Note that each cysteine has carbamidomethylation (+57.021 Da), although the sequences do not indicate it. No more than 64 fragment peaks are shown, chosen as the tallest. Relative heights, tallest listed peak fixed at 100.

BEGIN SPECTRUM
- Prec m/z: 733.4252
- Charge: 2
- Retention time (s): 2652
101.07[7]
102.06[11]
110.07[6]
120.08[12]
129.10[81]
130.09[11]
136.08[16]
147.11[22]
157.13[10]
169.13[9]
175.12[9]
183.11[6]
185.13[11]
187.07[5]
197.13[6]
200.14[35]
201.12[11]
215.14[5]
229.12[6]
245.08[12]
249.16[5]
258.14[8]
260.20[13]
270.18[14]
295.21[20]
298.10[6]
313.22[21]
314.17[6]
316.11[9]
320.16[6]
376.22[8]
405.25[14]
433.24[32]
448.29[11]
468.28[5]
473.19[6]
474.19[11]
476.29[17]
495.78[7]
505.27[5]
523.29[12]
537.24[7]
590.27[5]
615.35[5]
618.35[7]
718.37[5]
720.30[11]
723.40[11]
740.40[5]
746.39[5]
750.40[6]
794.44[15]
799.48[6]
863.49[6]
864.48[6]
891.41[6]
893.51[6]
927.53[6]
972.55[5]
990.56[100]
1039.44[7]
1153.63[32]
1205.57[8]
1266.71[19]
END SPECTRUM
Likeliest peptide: AKLYPVASLFTQK
Probability correct: 99%
Molecular formula: C70H112N16O18
Theoretical neutral mass: 1464.8341 Da
Error: +1.2 ppm
Matched intensity: 65%
From protein: Pyruvate dehydrogenase phosphatase regulatory subunit, mitochondrial (PDPR, Q8NCN5)
Residues: 853-865
Residues whose order the peaks leave open: A1-K2, S8-L9, T11-Q12
Matched peaks: 147.11 y1 +K, 376.22 y3 +TQ, 523.29 y4 +F, 723.40 y6 +SL, 794.44 y7 +A, 893.51 y8 +V, 990.56 y9 +P, 495.78 y9^2+, 1153.63 y10 +Y, 1266.71 y11 +L, 200.14 b2 +AK, 313.22 b3 +L, 476.29 b4 +Y, 129.10 y1-18, 130.09 y1-17, 258.14 y2-17, 972.55 y9-18, 183.11 b2-17, 295.21 b3-18, 448.29 a4, 169.13 internal PV-28, 197.13 internal PV, 201.12 internal SL, 405.25 internal KLY, 468.28 internal PVASL, 615.35 internal PVASLF, 101.07 immonium Q, 120.08 immonium F, 136.08 immonium Y

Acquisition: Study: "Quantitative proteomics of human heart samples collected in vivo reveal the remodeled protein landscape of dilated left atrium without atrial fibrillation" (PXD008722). The sample originates from Homo sapiens. Sample conditions: material: right atrium biopsy; clinical group: mitral valve regurgitation; fraction: 7. Cleavage enzyme: trypsin. The measurements used Q Exactive as the mass spectrometer and HCD for fragmentation.